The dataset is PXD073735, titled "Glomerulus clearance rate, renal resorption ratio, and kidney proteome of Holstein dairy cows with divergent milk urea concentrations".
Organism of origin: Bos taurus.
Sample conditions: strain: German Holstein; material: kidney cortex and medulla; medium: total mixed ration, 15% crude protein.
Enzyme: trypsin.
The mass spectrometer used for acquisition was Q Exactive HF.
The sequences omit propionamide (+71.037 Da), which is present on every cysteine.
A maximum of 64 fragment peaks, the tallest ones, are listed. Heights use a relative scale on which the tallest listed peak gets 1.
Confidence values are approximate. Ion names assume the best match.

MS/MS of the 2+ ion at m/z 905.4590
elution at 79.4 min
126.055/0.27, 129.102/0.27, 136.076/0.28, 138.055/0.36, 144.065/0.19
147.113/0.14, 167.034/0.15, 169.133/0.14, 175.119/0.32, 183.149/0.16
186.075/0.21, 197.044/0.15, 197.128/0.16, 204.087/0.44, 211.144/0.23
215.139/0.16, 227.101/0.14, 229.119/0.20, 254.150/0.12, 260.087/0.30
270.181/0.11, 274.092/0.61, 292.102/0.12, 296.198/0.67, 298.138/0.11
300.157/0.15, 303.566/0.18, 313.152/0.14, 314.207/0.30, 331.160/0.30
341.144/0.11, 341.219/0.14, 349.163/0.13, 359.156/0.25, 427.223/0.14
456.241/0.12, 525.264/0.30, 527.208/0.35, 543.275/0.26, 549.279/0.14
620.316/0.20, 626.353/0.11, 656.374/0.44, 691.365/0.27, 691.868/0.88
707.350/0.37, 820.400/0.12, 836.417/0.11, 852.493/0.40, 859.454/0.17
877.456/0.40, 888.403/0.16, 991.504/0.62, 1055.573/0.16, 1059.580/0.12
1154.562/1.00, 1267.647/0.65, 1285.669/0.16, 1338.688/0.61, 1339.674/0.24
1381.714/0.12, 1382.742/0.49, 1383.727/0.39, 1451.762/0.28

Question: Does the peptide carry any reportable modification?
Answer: Modifications to report: none.

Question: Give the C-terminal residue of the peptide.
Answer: Arginine (R).

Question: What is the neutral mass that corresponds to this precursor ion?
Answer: Neutral mass = 2 × (m/z − 1.00728) = 1808.903 Da.

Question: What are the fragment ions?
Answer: 136.076 (immonium Y) | 175.119 (y1) | 260.087 (b3) | 270.181 (internal GVL) | 331.160 (a4) | 341.144 (b4-H2O) | 341.219 (internal GVLA) | 349.163 (y2) | 359.156 (b4) | 525.264 (b6-H2O) | 543.275 (b6) | 549.279 (y4) | 620.316 (y5) | 707.350 (y6) | 859.454 (y8-H2O) | 877.456 (y8) | 991.504 (y9) | 1154.562 (y10) | 1267.647 (y11) | 1338.688 (y12) | 1451.762 (y13)

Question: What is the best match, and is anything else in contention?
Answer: SDGVLALYNGLSASLCR
How sure: 0.99

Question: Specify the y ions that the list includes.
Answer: y1, y2, y4, y5, y6, y8, y9, y10, y11, y12 and y13.

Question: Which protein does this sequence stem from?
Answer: Mitochondrial dicarboxylate carrier (SLC25A10, A0AAA9TQD3), residues 54 to 70.

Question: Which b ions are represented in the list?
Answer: b3, b4 and b6.